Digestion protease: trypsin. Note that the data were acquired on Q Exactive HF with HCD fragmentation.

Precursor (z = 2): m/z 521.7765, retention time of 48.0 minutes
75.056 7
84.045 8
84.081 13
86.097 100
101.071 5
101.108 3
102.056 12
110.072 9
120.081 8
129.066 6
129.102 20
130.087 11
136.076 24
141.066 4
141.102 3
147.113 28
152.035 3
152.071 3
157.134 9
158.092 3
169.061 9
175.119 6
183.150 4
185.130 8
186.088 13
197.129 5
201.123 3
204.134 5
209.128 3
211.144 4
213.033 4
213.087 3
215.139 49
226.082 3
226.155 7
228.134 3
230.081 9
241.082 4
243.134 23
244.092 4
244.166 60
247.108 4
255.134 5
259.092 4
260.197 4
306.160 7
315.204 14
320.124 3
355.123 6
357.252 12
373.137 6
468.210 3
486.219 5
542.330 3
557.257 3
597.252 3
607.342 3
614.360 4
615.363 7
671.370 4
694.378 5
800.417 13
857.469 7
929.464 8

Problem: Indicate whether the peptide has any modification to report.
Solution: No, there is none to report.

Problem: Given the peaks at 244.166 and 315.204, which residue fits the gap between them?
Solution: The interval measures 71.038 and matches alanine (A), residue mass 71.037.

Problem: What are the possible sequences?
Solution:
#1 LEEENLAPK, 0.99

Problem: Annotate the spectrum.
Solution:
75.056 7 none
84.045 8 immonium E-H2O
84.081 13 immonium K-NH3
86.097 100 immonium L/I
101.071 5 none
101.108 3 immonium K
102.056 12 immonium E
110.072 9 none
120.081 8 none
129.066 6 none
129.102 20 y1-H2O
130.087 11 y1-NH3
136.076 24 none
141.066 4 none
141.102 3 none
147.113 28 y1
152.035 3 none
152.071 3 none
157.134 9 int LA-CO
158.092 3 none
169.061 9 none
175.119 6 none
183.150 4 none
185.130 8 int LA
186.088 13 none
197.129 5 none
201.123 3 none
204.134 5 none
209.128 3 none
211.144 4 none
213.033 4 none
213.087 3 none
215.139 49 a2
226.082 3 int EN-H2O
226.155 7 y2-H2O
228.134 3 int NL
230.081 9 none
241.082 4 int EE-H2O
243.134 23 b2
244.092 4 int EN
244.166 60 y2
247.108 4 none
255.134 5 none
259.092 4 int EE
260.197 4 none
306.160 7 none
315.204 14 y3
320.124 3 none
355.123 6 int EEN-H2O
357.252 12 none
373.137 6 int EEN
468.210 3 none
486.219 5 int EENL
542.330 3 y5
557.257 3 none
597.252 3 b5-H2O
607.342 3 none
614.360 4 none
615.363 7 none
671.370 4 y6
694.378 5 none
800.417 13 y7
857.469 7 none
929.464 8 y8